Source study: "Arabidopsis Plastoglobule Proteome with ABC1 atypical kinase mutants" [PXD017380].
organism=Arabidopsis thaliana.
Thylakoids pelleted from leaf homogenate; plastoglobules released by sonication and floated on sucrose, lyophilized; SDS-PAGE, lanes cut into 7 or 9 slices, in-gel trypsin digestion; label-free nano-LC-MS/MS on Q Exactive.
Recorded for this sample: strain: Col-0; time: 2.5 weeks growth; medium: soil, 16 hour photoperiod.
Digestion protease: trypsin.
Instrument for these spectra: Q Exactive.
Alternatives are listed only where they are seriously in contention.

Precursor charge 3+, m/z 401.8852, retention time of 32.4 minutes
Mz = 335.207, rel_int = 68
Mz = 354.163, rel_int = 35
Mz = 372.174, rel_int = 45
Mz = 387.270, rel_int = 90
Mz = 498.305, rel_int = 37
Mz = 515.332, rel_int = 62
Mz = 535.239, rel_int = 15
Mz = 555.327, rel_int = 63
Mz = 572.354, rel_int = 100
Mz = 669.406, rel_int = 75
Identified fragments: y(6)++ = 335.207, b(3)-H2O = 354.163, b(3) = 372.174, y(3) = 387.270, y(4)-NH3 = 498.305, y(4) = 515.332, b(4) = 535.239, y(5)-NH3 = 555.327, y(5) = 572.354, y(6) = 669.406
Best candidate: EIEYPGQVLR, secure
Theoretical neutral mass: 1202.6295 Da; Share of listed intensity explained: 100%; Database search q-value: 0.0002; Measured neutral mass: 1202.634 Da; Order not fixed by the main ion series: E1-E3, V8-R10